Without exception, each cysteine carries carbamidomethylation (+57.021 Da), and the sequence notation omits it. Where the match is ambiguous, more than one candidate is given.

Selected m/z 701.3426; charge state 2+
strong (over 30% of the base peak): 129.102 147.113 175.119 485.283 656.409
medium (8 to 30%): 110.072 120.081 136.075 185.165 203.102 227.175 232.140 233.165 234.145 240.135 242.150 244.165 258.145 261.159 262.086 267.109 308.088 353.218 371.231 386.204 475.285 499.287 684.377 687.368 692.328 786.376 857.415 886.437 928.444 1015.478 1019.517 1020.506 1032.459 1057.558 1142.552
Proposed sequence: VLNM(+15.99)AAEGDPNVR (confidence 0.90)
Modified residues: oxidation on M4
Calculated mass: 1400.6718 Da
Intensity explained: 23%
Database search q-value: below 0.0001
From protein: Neurexin-1a (nrxn1a, A1XQX0)
Location: 1297-1309
Observed mass: 1400.671 Da
Residues the ladder does not order: V1-M4, E7-D9, P10-V12
Marked peaks: {"y1": 175.119, "a2": 185.165, "y4": 485.283, "parent-H2O++": 692.328, "y7": 786.376, "y8": 857.415, "y9": 928.444}

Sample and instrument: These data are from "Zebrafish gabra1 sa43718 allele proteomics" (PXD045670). The biological material was derived from Danio rerio. Proteins were proteolysed with trypsin. Mass spectrometer: Q Exactive.